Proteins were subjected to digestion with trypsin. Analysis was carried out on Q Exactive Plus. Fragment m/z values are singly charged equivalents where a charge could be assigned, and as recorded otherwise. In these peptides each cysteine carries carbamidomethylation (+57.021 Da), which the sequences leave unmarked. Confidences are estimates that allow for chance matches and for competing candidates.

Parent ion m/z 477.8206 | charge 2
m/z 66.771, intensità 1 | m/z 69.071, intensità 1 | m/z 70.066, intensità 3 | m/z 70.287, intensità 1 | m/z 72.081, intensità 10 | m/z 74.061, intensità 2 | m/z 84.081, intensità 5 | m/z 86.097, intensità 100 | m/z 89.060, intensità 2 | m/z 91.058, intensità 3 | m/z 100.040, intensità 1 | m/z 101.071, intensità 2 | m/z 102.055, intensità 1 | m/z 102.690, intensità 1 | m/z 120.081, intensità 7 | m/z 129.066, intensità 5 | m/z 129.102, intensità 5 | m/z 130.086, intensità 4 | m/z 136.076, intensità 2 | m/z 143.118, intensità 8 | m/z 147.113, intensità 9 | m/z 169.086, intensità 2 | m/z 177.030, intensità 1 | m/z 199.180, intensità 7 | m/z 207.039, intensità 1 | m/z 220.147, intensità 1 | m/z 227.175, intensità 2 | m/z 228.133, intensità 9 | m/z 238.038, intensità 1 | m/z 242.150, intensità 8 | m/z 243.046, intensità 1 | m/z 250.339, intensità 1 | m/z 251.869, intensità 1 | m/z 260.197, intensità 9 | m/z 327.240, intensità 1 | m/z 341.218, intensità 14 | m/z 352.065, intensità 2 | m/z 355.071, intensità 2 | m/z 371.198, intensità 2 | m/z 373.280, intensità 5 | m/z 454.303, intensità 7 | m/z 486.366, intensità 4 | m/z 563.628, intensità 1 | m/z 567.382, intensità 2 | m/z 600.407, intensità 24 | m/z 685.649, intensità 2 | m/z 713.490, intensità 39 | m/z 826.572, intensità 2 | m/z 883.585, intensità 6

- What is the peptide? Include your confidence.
  AGIINIILK, firm, 99%

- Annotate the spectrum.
  86.097 is imm L/I; 713.490 is y6; 600.407 is y5; 341.218 is internal IIN; 147.113 is y1; 228.133 is internal IN; 260.197 is y2; 242.150 is b3; 199.180 is internal II-CO; 454.303 is internal IINI; 129.066 is b2; 373.280 is y3; 84.081 is imm K-NH3; 129.102 is y1-H2O; 486.366 is y4; 130.086 is y1-NH3; 101.071 is a2; 826.572 is y7; 227.175 is internal II

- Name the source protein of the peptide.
  TonB-dependent receptor (BKM63_18955, A0A1J7CMR2), residues 216 to 224 (not unique: other genes encoding it, 4).

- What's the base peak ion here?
  m/z 86.097 is identified as imm L/I, representing the immonium ion of leucine or isoleucine.

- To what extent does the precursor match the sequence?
  theoretical_mz=477.8210; error=-0.7 ppm.

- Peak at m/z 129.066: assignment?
  m/z 129.066 = b2; the first 2 residues (AG), charge 1+.